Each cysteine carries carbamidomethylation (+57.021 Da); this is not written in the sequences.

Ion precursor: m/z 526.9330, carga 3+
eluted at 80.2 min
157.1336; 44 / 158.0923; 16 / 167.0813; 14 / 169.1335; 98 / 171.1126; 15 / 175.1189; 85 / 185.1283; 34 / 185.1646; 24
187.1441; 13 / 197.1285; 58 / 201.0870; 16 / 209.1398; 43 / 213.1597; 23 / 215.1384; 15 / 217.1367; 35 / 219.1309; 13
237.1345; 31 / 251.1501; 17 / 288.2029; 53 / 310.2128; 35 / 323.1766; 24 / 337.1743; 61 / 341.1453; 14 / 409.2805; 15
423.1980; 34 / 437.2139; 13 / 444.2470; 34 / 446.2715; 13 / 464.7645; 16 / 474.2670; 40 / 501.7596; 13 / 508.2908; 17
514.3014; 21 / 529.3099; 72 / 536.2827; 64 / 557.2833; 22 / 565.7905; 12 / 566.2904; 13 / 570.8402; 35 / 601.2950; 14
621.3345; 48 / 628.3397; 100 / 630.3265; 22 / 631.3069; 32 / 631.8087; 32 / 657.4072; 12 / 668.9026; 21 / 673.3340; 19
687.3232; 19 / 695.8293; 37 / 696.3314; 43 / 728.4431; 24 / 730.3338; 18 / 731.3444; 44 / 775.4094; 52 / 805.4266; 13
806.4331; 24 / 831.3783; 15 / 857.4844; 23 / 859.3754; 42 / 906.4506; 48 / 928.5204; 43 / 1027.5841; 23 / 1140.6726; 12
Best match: HVADLHMFPNELR (prob. 0.99)
Molecular formula: C70H107N21O19S | Backbone bonds with an ion: 8 of 12 | Protein: 2`,3`-cyclic-nucleotide 2`-phosphodiesterase, putative (SPO3542, Q5LMM1) | Position in protein: 419-431 | Neutral mass: 1577.777 Da
Peak labels: 175.1189 y1 +R; 288.2029 y2 +L; 628.3397 y5 +PNE; 775.4094 y6 +F; 906.4506 y7 +M; 237.1345 b2 +HV; 423.1980 b4 +AD; 536.2827 b5 +L; 337.1743 b6++ +H; 158.0923 y1-NH3; 209.1398 a2; 508.2908 a5; 341.1453 int. PNE; 437.2139 int. ADLH
Probable co-eluting peptide: AGLPVLVAEAKPSVAR/3 at m/z 526.65, with 529.3099 y5; 657.4072 y6; 728.4431 y7; 857.4844 y8; 928.5204 y9; 1027.5841 y10; 1140.6726 y11

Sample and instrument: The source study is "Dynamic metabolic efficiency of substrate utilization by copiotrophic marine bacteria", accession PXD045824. Organisms in this study: Alteromonas macleodii and Ruegeria pomeroyi DSS-3. The sample: strain: DSS-3; material: cells; medium: glucose + acetate. The proteins had been digested by trypsin. Acquisition was done on Orbitrap Fusion.